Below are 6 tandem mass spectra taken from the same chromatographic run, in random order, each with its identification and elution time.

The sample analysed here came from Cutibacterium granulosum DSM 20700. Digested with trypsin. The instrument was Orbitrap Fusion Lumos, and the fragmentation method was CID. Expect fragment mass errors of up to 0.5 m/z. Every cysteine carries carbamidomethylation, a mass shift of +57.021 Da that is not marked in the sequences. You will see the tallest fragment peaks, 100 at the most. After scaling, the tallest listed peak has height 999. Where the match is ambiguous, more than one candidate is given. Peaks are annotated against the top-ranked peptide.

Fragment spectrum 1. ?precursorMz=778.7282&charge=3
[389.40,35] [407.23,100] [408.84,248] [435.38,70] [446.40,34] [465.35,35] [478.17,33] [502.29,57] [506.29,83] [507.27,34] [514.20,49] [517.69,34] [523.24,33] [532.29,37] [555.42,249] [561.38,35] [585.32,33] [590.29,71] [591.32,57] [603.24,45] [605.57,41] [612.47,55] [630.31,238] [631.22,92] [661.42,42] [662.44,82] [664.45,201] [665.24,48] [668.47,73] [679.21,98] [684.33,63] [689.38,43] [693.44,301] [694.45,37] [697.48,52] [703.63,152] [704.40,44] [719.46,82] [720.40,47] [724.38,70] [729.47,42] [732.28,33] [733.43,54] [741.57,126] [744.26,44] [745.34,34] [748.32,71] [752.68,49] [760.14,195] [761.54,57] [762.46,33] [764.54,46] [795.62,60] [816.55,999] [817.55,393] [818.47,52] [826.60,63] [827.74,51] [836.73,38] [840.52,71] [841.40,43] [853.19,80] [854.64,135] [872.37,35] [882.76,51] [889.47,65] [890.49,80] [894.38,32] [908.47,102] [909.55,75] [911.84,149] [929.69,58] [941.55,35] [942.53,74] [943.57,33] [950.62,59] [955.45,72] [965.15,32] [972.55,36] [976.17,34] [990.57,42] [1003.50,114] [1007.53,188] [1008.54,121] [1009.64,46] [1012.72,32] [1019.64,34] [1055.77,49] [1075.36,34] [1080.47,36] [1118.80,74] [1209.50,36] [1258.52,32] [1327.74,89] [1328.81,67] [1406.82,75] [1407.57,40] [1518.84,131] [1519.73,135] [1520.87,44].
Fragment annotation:
m/z 435.38: y_3
m/z 506.29: y_4
m/z 662.44: y_6
m/z 719.46: y_7
m/z 816.55: y_8
m/z 408.84: y_8^2+
m/z 929.69: y_9
m/z 697.48: y_13^2+
m/z 853.19: y_16^2+
m/z 502.29: b_5
m/z 630.31: b_6
m/z 840.52: b_8
m/z 1258.52: b_12
m/z 703.63: b_13^2+
m/z 1518.84: b_14
m/z 760.14: b_14^2+
m/z 908.47: y_17-NH3^2+ or y_17-H2O^2+
m/z 507.27: y_4 isotope
m/z 631.22: b_6 isotope
m/z 720.40: y_7 isotope
m/z 817.55: y_8 isotope
m/z 841.40: b_8 isotope
m/z 1519.73: b_14 isotope
Proposed peptides:
#1 VTDADQPLTSDDFLPGGVAFLR (99%)
tR = 74.1 min

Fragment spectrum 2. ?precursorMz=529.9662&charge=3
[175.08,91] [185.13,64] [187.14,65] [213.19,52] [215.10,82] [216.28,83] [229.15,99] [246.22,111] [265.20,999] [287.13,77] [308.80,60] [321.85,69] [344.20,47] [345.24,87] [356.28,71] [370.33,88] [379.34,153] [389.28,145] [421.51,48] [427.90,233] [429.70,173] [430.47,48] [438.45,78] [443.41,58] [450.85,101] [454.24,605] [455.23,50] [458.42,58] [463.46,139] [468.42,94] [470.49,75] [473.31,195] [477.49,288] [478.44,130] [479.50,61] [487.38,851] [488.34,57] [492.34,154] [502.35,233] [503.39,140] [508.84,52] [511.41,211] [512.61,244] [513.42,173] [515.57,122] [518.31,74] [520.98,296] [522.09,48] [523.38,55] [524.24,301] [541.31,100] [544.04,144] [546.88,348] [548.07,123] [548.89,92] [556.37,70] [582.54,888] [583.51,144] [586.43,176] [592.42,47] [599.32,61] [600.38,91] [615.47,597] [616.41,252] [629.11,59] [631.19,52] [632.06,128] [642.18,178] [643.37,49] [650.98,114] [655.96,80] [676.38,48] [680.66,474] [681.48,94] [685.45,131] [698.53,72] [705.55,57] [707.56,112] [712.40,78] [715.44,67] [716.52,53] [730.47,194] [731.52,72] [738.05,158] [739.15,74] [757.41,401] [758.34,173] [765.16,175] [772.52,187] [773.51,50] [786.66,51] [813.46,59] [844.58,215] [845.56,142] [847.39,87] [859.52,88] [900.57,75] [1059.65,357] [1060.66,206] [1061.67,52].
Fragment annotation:
m/z 175.08: y_1
m/z 389.28: y_3
m/z 502.35: y_4
m/z 615.47: y_5
m/z 730.47: y_6
m/z 859.52: y_7
m/z 1059.65: y_9
m/z 265.20: b_4^2+
m/z 429.70: b_7^2+
m/z 544.04: b_9^2+
m/z 600.38: b_10^2+
m/z 650.98: b_11^2+
m/z 599.32: b_5-NH3
m/z 707.56: b_12^2+ or y_12-H2O^2+
m/z 524.24: parent-H2O^3+
m/z 731.52: y_6 isotope
m/z 1060.66: y_9 isotope
Proposed peptides:
#1 RRTDSIEDLLTLR (99%)
tR = 50.9 min

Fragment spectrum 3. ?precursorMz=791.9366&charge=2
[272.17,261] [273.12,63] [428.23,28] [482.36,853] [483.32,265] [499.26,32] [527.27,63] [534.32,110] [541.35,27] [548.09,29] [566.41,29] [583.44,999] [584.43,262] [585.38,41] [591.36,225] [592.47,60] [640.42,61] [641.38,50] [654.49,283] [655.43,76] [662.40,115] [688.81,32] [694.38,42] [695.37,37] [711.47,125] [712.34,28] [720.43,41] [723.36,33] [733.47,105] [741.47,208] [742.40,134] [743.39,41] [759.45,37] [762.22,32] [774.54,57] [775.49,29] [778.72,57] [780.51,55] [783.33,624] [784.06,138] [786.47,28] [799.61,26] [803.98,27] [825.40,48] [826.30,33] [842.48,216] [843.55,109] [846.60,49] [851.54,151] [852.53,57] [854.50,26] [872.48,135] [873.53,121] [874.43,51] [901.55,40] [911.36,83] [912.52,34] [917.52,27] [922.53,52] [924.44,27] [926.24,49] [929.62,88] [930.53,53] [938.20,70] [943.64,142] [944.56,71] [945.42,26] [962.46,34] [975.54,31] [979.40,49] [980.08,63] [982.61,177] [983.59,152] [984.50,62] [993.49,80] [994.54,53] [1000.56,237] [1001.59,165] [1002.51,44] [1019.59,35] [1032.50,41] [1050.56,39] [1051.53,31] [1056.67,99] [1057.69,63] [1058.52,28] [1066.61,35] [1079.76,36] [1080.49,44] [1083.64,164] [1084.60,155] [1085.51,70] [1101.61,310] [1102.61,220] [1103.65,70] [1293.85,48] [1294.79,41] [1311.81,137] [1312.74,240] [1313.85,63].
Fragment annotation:
m/z 272.17: y_2
m/z 482.36: y_4
m/z 583.44: y_5
m/z 654.49: y_6
m/z 741.47: y_7
m/z 872.48: y_8
m/z 943.64: y_9
m/z 1056.67: y_10
m/z 428.23: b_4
m/z 527.27: b_5
m/z 640.42: b_6
m/z 711.47: b_7
m/z 842.48: b_8
m/z 929.62: b_9
m/z 1000.56: b_10
m/z 1101.61: b_11
m/z 1311.81: b_13
m/z 566.41: y_5-NH3
m/z 723.36: y_7-H2O
m/z 854.50: y_8-H2O
m/z 733.47: y_14-H2O^2+
m/z 694.38: b_7-NH3
m/z 825.40: b_8-NH3
m/z 982.61: b_10-H2O
m/z 1083.64: b_11-H2O
m/z 499.26: a_5
m/z 901.55: a_9
m/z 783.33: parent-H2O^2+
m/z 483.32: y_4 isotope
m/z 584.43: y_5 isotope
m/z 655.43: y_6 isotope
m/z 712.34: b_7 isotope
m/z 826.30: b_8-NH3 isotope
m/z 843.55: b_8 isotope
m/z 930.53: b_9 isotope
m/z 944.56: y_9 isotope
m/z 1001.59: b_10 isotope
m/z 1057.69: y_10 isotope
m/z 1102.61: b_11 isotope
Proposed peptides:
#1 VNVDVLAMSATPIPR (99%)
tR = 62.1 min

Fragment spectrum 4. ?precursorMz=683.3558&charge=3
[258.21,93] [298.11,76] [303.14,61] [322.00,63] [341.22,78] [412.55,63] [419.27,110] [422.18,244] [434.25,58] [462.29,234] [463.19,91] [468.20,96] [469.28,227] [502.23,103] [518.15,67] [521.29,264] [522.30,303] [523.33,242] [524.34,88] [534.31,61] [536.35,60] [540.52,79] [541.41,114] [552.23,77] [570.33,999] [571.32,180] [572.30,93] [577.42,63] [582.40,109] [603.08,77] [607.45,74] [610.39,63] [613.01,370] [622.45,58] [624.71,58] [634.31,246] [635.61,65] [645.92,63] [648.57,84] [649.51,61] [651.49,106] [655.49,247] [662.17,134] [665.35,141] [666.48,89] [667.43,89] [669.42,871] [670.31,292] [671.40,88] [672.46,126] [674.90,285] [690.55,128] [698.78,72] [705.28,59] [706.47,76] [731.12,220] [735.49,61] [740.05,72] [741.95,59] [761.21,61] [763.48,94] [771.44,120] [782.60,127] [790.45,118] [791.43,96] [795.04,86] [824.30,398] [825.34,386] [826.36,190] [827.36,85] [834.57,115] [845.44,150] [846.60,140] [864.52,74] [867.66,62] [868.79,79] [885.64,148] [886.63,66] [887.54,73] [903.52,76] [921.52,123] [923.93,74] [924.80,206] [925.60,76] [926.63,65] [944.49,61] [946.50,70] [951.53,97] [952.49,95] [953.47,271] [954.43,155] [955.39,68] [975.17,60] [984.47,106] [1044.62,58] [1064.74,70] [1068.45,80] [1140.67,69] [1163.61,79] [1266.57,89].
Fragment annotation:
m/z 469.28: y_3
m/z 570.33: y_4
m/z 669.42: y_5
m/z 782.60: y_6
m/z 984.47: y_8
m/z 845.44: y_15^2+
m/z 951.53: b_10
m/z 1064.74: b_11
m/z 1266.57: b_13
m/z 634.31: b_13^2+
m/z 690.55: b_14^2+
m/z 740.05: b_15^2+
m/z 790.45: b_16^2+
m/z 552.23: y_4-H2O
m/z 341.22: b_4-H2O
m/z 731.12: b_15-H2O^2+
m/z 571.32: y_4 isotope
m/z 670.31: y_5 isotope
Proposed peptides:
#1 SATVGTHPSLISDIVTFM[+15.9949]R (99%)
tR = 58.0 min

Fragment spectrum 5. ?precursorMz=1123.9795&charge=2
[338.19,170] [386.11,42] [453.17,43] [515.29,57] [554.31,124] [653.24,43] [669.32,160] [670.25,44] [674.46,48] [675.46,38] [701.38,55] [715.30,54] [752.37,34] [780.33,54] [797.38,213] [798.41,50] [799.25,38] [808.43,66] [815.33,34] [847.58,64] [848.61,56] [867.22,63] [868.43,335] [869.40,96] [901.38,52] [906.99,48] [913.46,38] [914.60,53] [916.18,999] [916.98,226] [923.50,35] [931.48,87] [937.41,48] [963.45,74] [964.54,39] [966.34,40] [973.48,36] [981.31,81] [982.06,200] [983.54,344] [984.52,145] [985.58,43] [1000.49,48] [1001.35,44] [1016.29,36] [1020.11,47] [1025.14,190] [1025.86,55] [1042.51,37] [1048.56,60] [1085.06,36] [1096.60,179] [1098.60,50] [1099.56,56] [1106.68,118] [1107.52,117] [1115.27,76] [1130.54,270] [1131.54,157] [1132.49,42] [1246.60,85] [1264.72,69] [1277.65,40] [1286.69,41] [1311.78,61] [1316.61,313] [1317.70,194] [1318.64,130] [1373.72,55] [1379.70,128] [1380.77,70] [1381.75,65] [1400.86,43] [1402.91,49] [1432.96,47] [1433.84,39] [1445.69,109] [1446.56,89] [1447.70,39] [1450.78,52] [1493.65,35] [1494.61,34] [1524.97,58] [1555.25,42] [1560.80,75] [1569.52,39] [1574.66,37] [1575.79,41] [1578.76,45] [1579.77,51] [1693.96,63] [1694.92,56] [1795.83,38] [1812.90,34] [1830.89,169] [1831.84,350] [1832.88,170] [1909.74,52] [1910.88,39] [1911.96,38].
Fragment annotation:
m/z 338.19: y_2
m/z 453.17: y_3
m/z 554.31: y_4
m/z 669.32: y_5
m/z 797.38: y_6
m/z 868.43: y_7
m/z 983.54: y_8
m/z 1130.54: y_9
m/z 1316.61: y_10
m/z 1445.69: y_11
m/z 1830.89: y_14
m/z 916.18: y_14^2+
m/z 981.31: y_15^2+
m/z 1025.14: y_16^2+
m/z 674.46: b_6
m/z 931.48: b_8
m/z 1264.72: b_10
m/z 1379.70: b_11
m/z 1450.78: b_12
m/z 1578.76: b_13
m/z 1909.74: b_16
m/z 780.33: y_6-NH3
m/z 966.34: y_8-NH3
m/z 913.46: b_8-H2O
m/z 1099.56: b_9-H2O
m/z 1246.60: b_10-H2O
m/z 1560.80: b_13-H2O
m/z 670.25: y_5 isotope
m/z 798.41: y_6 isotope
m/z 869.40: y_7 isotope
m/z 984.52: y_8 isotope
m/z 1131.54: y_9 isotope
m/z 1317.70: y_10 isotope
m/z 1380.77: b_11 isotope
m/z 1446.56: y_11 isotope
m/z 1579.77: b_13 isotope
m/z 1910.88: b_16 isotope
Proposed peptides:
#1 VVSMPCQEWFDAQDTDYR (99%)
tR = 62.5 min

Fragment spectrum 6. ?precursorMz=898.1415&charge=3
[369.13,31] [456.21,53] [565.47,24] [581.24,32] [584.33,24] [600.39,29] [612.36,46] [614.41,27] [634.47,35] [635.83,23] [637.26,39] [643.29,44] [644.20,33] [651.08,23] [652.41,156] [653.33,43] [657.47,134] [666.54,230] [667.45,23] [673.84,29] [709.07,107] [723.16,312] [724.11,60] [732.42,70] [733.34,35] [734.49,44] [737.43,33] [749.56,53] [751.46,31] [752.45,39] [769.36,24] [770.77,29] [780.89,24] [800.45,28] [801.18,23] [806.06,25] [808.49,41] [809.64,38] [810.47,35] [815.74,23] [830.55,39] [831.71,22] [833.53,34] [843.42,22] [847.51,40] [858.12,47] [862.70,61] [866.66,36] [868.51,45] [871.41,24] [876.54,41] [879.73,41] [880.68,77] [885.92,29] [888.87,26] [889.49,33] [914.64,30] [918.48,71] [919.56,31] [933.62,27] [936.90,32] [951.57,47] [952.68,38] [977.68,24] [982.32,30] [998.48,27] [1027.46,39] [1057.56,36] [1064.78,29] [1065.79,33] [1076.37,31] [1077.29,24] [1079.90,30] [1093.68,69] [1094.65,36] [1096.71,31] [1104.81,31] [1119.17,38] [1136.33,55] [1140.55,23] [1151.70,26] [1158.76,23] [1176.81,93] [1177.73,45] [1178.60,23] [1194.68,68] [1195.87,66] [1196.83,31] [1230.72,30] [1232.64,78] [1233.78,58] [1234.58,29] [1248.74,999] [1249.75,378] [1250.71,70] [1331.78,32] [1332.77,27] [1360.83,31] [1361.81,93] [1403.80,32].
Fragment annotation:
m/z 565.47: y_5
m/z 749.56: y_7
m/z 951.57: y_9
m/z 1151.70: y_11
m/z 1248.74: y_12
m/z 1361.81: y_13
m/z 612.36: b_6
m/z 808.49: b_8
m/z 1093.68: b_10
m/z 1194.68: b_11
m/z 1331.78: b_12
m/z 666.54: b_12^2+
m/z 723.16: b_13^2+
m/z 657.47: b_12-H2O^2+
m/z 1176.81: y_22^2+ or b_11-H2O
m/z 1094.65: b_10 isotope
m/z 1249.75: y_12 isotope
m/z 1332.77: b_12 isotope
Proposed peptides:
#1 LRADGVPVWVTHIPTVSDALTSMAR (90%)
tR = 69.5 min